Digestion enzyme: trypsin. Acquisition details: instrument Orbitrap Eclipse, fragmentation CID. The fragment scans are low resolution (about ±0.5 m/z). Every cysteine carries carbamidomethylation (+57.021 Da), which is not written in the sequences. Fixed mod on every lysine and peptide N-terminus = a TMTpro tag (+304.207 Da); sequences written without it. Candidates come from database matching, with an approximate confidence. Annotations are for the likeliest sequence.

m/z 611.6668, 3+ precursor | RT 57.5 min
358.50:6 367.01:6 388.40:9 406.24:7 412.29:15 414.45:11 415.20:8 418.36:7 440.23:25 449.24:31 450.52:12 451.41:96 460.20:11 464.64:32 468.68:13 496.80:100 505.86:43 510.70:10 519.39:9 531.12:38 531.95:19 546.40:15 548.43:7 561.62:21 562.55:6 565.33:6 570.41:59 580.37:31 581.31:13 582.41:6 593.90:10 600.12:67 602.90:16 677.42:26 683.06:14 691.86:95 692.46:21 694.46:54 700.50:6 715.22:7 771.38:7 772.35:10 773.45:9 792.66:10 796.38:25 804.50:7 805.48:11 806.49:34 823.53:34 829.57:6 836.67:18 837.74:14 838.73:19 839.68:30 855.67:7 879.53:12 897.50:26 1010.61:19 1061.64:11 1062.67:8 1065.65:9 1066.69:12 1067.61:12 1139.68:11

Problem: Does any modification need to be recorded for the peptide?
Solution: The answer is no.

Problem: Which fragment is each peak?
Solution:
496.80: b6-18(2+)
451.41: y1
691.86: b9(2+)
570.41: b7(2+)
694.46: y3
505.86: b6(2+)
806.49: y4-17
823.53: y4
580.37: y2
449.24: b5(2+)
677.42: y3-17
897.50: b5
796.38: b4
440.23: b5-18(2+)
1010.61: b6
412.29: y4(2+)
683.06: b9-18(2+)
468.68: y5(2+)
879.53: b5-18
805.48: y4-18
1139.68: b7
519.39: y6(2+)
406.24: a1
700.50: y9(2+)

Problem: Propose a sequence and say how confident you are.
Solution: EFSQTLENEK
Confidence: 99%

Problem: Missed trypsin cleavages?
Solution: No, none.